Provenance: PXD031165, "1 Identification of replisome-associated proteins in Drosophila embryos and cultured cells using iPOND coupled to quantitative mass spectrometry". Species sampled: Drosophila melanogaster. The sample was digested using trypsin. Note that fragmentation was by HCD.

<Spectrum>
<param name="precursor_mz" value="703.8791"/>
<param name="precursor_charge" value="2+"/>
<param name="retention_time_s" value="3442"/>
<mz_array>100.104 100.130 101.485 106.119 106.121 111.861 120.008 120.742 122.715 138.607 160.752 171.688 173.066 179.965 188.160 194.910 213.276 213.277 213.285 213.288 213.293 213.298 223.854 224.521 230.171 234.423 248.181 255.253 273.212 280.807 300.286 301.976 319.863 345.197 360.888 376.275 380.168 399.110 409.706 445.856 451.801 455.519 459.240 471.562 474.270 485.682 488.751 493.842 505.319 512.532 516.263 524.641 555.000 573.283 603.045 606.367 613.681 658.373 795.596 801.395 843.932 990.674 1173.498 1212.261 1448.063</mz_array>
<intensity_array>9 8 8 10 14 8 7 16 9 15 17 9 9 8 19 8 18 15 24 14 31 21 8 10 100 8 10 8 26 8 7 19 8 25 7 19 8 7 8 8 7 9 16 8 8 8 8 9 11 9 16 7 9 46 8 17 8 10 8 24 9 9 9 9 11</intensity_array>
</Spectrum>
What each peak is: y1 376.275, y2 505.319, y3 606.367, b1 345.197, b2 459.240, b3 516.263, b4 573.283, b6 801.395, whole tag 230.171
Sequence: (tmt)-DNGGIDTEK(tmt)
Confidence in the match: 0.99
Chemical formula: C53[13C]8H101N13[15N]2O22
Monoisotopic mass: 1405.7455 Da
Mass error: -1.3 ppm
Intensity explained: 31%
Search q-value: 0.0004